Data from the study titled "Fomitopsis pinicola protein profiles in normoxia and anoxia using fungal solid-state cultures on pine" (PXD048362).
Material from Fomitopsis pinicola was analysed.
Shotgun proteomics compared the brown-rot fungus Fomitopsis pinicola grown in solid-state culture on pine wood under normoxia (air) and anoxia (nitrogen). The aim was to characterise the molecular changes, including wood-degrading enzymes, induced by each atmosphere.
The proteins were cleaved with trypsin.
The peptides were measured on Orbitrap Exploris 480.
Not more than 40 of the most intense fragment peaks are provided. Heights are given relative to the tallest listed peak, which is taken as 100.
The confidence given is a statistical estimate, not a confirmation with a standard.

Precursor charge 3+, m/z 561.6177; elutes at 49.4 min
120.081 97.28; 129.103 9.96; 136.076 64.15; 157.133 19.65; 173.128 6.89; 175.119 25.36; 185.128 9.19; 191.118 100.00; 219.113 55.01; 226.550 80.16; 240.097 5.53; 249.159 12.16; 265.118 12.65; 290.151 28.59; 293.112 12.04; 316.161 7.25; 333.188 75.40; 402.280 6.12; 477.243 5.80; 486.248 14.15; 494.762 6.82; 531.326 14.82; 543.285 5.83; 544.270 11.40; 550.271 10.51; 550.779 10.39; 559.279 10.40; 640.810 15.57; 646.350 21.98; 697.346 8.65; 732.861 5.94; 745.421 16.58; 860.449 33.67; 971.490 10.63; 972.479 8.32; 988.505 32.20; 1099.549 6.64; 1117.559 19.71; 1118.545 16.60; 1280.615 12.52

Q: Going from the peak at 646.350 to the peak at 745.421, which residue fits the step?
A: The match is valine (V): gap 99.071, residue mass 99.068.

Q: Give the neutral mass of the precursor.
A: 1681.831 Da = 3 × (m/z − 1.00728).

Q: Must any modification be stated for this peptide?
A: Negative.

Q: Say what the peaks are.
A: {"191.118": "a2", "120.081": "Imm-F", "136.076": "Imm-Y", "219.113": "b2", "860.449": "y7", "988.505": "y8", "290.151": "b3", "175.119": "y1", "646.350": "y5", "1117.559": "y9", "157.133": "int. AL-CO", "745.421": "y6", "640.810": "y10 2+", "531.326": "y4", "486.248": "y8-NH3 2+", "265.118": "int. YE-CO", "1280.615": "y10", "293.112": "int. YE", "971.490": "y8-NH3", "550.271": "y9-H2O 2+", "559.279": "y9 2+", "185.128": "int. AL", "697.346": "y11 2+", "494.762": "y8 2+", "1099.549": "y9-H2O", "402.280": "y3"}

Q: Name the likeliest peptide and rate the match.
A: AFALYEQDVDEKVR
Estimated confidence: 99%